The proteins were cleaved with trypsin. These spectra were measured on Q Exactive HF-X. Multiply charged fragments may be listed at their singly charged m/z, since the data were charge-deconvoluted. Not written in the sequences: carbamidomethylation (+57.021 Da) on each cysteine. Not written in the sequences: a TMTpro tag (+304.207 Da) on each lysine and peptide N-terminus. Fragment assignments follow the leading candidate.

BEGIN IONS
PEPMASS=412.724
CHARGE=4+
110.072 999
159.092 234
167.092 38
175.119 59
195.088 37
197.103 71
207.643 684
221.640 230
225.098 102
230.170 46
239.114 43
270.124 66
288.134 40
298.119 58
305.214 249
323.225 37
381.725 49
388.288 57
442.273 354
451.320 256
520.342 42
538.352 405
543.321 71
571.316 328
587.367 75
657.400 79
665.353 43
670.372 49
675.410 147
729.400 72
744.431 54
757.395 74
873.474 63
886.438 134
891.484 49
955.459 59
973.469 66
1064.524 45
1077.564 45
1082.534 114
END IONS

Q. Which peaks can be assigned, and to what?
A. y1 +K (451.320), y2 +S (538.352), y3 +H (675.410), y4^2 +S (381.725), y5 +E (891.484), y6 +W (1077.564), b1 +H (442.273), b1^2 (221.640), b2 +E (571.316), b3 +W (757.395), b4 +E (886.438), b5 +S (973.469), y2-H2O (520.342), y3-H2O (657.400), y4-H2O (744.431), y5-H2O (873.474), b5-H2O (955.459), a2 (543.321), a3 (729.400), int SH-CO (197.103), int SH (225.098), Imm-H (110.072), Imm-W (159.092), cleaved tag (305.214)

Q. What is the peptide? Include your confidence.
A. HEWESHSK [very high, 99%]

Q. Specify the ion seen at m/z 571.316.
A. For m/z 571.316, the assignment is b2: the first 2 residues (HE), charge 1+.

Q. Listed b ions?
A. b1, b2, b3, b4 and b5.

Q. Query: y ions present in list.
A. y1, y2, y3, y4, y5 and y6.